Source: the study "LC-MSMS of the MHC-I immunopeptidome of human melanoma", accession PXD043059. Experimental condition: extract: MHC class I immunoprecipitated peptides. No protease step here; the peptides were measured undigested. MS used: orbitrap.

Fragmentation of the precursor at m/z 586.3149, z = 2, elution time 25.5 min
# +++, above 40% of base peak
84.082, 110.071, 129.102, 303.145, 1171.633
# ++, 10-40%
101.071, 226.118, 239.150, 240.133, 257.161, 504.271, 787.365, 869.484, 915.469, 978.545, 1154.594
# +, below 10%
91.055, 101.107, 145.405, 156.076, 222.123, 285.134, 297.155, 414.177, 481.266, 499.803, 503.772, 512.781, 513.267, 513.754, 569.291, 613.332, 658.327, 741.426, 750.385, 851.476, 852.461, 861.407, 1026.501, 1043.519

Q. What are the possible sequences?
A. KQKENIQHF
Chance of being right: 0.99

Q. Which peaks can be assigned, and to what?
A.
- imm(K-17), 84.082
- imm(Q), 101.071
- a1, 101.107
- imm(H), 110.071
- b2-18, 239.150
- b2-17, 240.133
- b2, 257.161
- y2-18, 285.134
- y2, 303.145
- y3-17, 414.177
- b8^2+, 503.772
- y8-18^2+, 513.267
- y8-17^2+, 513.754
- y5, 658.327
- b6, 741.426
- y6, 787.365
- b7-18, 851.476
- b7-17, 852.461
- b7, 869.484
- y7, 915.469
- y8-17, 1026.501
- y8, 1043.519

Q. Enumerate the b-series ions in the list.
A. b2, b6, b7 and b8.

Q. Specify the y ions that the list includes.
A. y2, y5, y6, y7 and y8.

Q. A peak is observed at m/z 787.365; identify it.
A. Identity of m/z 787.365: y6 - the last 6 residues (ENIQHF), charge 1+.